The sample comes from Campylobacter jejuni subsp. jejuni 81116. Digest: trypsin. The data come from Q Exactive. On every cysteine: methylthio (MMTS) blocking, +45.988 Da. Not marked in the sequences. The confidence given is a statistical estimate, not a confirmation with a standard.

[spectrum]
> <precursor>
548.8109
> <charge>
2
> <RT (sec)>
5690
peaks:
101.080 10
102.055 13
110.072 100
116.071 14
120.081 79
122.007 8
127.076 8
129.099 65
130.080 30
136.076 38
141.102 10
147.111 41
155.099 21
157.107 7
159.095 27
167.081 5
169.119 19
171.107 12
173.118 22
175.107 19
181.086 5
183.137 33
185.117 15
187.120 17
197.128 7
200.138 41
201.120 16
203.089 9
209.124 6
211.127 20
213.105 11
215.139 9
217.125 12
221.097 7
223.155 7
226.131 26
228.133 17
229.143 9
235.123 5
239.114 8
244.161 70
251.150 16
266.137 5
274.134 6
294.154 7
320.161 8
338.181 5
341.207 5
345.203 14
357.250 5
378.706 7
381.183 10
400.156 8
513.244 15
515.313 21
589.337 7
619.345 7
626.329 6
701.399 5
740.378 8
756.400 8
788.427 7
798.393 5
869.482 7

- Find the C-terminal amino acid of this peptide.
  Lysine, K.

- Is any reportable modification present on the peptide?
  Modifications to report: none.

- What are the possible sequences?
  #1 NILHFDLPK (confident)

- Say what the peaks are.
  110.072,Imm-H
120.081,Imm-F
147.111,y1+
200.138,a2+
228.133,b2+
244.161,y2+
357.250,y3+
378.706,y6++
513.244,internal LHFD
619.345,y5+
740.378,b6+
756.400,y6+
869.482,y7+

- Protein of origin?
  Uncharacterized protein (E7R33_05375, A0A5T1D2I0), residues 207 to 215; the same sequence is also encoded elsewhere (other genes: 41).

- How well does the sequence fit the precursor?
  Calculation gives m/z 548.8111, hence an error of -0.4 ppm.

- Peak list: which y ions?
  y1, y2, y3, y5, y6 and y7.

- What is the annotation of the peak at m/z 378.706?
  The ion y6++ accounts for m/z 378.706: the last 6 residues (HFDLPK), charge 2+.